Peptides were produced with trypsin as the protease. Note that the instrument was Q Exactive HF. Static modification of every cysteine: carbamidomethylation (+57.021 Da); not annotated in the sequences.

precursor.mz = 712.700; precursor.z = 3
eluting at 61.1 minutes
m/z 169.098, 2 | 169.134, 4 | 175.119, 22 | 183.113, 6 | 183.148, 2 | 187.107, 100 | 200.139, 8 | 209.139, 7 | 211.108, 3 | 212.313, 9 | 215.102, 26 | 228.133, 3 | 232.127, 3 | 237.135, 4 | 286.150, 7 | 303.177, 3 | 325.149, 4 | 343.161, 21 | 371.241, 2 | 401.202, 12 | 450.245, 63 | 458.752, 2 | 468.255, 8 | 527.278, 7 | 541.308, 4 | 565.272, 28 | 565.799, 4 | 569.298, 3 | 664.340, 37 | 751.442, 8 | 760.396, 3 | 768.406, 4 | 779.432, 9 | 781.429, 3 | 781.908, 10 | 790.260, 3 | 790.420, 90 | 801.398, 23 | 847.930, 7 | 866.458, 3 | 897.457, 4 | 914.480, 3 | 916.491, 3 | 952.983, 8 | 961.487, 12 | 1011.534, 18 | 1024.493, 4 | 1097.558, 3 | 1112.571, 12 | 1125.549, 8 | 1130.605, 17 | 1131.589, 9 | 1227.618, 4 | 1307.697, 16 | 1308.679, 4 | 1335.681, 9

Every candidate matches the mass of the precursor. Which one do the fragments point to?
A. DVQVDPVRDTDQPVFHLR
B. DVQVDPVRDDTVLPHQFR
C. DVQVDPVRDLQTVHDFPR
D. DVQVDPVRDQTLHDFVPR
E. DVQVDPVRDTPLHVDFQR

Answer: E (DVQVDPVRDTPLHVDFQR). b and y ions with a match: 12 for A, 11 for B, 11 for C, 11 for D and 20 for E.

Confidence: high
Ions assigned: 175.119: y1, 303.177: y2, 450.245: y3, 565.272: y4, 664.340: y5, 801.398: y6, 401.202: y6(2+), 914.480: y7, 1011.534: y8, 1112.571: y9, 1227.618: y10, 790.420: y13(2+), 847.930: y14(2+), 897.457: y15(2+), 961.487: y16(2+), 215.102: b2, 343.161: b3, 1024.493: b9, 1125.549: b10, 1335.681: b12, 286.150: y2-NH3, 781.908: y13-NH3(2+), 952.983: y16-NH3(2+), 325.149: b3-H2O, 187.107: a2, 1097.558: a10, 1307.697: a12, 200.139: internal-VQ-CO, 209.139: internal-HV-CO, 228.133: internal-VQ, 237.135: internal-HV, 468.255: internal-DPVR